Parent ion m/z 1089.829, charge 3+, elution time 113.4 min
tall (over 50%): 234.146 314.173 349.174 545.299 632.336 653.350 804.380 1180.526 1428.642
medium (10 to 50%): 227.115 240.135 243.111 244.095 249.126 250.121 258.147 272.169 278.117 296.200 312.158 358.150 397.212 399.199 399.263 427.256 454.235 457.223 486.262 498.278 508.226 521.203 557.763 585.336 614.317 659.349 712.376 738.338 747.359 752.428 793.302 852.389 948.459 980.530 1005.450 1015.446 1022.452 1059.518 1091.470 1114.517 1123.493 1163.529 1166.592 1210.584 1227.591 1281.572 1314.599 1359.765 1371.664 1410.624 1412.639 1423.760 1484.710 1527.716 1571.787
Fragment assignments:
y2	234.146
int. QN	243.111
int. QD	244.095
int. FT	249.126
int. NY-CO	250.121
int. NY	278.117
int. PVD	312.158
b3	314.173
y3	349.174
a4	399.263
b4	427.256
int. DQNY	521.203
y5	545.299
b6	585.336
y6-H2O	614.317
y6	632.336
y7	747.359
y8	804.380
y18-H2O^2	1015.446
y9	1022.452
y10	1123.493
y11	1180.526
y12	1281.572
y13-H2O	1410.624
y13	1428.642
y14	1527.716
Proposed peptide: VVDLSASFEGSQDQNYVFTGTW(+31.99)GDSPVDSK
Probability: 0.90
PTMs: dioxidation on W22
Elemental formula: C142H207N35O54
Share of listed intensity explained: 54%
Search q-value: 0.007
Taxon: Bombyx mori
Observed mass: 3266.465 Da
Stretches of unproven order: V1-D3, S5-A6, S7-Y16, P26-V27, S29-K30

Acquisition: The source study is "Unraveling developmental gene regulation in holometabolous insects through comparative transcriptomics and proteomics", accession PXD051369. The sample comes from Bombyx mori. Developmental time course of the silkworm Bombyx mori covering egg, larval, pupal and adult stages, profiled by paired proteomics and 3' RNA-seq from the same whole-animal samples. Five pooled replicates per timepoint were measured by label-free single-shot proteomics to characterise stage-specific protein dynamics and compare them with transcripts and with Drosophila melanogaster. Recorded for this sample: material: whole animal; time: egg, freshly laid (white); stage: egg. Cleaved with trypsin. Instrument = Orbitrap Exploris 480; fragmentation = HCD.